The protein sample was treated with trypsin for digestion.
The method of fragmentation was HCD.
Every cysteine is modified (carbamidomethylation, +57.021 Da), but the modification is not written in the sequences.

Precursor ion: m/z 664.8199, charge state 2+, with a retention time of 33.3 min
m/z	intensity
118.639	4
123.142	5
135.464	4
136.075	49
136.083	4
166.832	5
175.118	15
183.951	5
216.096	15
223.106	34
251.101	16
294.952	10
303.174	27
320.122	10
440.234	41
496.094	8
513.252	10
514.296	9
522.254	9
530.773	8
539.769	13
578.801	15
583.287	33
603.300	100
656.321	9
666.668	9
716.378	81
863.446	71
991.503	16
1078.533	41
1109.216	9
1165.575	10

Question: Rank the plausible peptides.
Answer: YSSQFIYHQR
Confidence in the match: 0.99

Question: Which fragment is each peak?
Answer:
m/z 603.300: y4
m/z 716.378: y5
m/z 863.446: y6
m/z 136.075: Y immonium
m/z 1078.533: y8
m/z 440.234: y3
m/z 223.106: a2
m/z 583.287: y9++
m/z 303.174: y2
m/z 251.101: b2
m/z 991.503: y7
m/z 216.096: internal-SQ
m/z 175.118: y1
m/z 539.769: y8++
m/z 320.122: b3-H2O
m/z 1165.575: y9

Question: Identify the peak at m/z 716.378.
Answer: The peak at m/z 716.378 belongs to y5, i.e. the last 5 residues (IYHQR), charge 1+.

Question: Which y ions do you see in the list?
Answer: y1, y2, y3, y4, y5, y6, y7, y8 and y9.